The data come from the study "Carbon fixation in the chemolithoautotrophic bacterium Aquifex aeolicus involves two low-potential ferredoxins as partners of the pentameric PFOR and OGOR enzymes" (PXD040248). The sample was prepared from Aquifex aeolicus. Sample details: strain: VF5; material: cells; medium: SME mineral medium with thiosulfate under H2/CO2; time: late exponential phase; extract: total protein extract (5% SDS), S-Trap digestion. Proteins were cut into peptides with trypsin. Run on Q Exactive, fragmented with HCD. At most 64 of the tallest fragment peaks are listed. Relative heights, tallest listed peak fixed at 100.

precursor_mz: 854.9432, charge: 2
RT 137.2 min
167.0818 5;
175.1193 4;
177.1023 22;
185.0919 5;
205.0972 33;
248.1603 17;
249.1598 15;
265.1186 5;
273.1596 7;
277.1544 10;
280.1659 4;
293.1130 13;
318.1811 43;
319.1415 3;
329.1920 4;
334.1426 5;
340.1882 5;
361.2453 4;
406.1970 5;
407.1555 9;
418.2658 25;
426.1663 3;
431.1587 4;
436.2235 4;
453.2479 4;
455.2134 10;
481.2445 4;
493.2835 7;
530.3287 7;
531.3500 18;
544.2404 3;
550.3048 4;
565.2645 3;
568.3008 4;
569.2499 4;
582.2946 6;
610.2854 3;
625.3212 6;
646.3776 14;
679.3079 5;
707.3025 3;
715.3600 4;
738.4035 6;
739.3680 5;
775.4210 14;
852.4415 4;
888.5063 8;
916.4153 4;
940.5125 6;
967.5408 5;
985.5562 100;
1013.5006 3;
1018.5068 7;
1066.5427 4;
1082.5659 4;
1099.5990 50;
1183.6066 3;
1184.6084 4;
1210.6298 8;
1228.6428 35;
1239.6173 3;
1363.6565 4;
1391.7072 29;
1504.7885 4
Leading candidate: GFLYENPLEDIGITK (confidence 99%)
Mods: none | Calculated mass: 1707.8720 Da | Precursor mass error: -0.1 ppm | Explained intensity: 81% | Bond coverage: 12 of 14 | Order not fixed by the main ion series: G1-F2, T14-K15
Peak assignments: 985.5562 y9, 1099.5990 y10, 318.1811 b3, 1228.6428 y11, 205.0972 b2, 1391.7072 y12, 418.2658 y4, 177.1023 a2, 531.3500 y5, 248.1603 y2, 249.1598 int(LY-CO), 775.4210 y7, 646.3776 y6, 293.1130 int(YE), 455.2134 int(PLED), 277.1544 int(LY), 407.1555 int(YEN), 1210.6298 y11-H2O, 888.5063 y8, 493.2835 y9^2, 625.3212 int(PLEDIG), 582.2946 a5, 967.5408 y9-H2O, 406.1970 int(LYE), 265.1186 int(YE-CO), 340.1882 int(PLE), 550.3048 y10^2, 568.3008 int(PLEDI), 481.2445 b4, 1082.5659 y10-NH3, 453.2479 a4, 361.2453 y3, 1504.7885 y13, 707.3025 b6-NH3, 610.2854 b5